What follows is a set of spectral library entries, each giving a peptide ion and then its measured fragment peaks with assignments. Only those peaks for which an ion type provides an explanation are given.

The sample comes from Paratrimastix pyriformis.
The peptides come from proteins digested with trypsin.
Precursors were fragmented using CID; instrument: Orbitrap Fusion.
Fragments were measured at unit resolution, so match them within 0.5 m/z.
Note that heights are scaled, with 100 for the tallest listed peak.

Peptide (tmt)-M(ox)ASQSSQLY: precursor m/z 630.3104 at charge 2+
295.25 41 y2
423.25 9 y3
621.41 89 p-H2O^2
663.26 23 b4
750.41 19 b5
837.38 17 b6
965.52 100 b7
1078.53 8 b8
Confidence: very high, 99%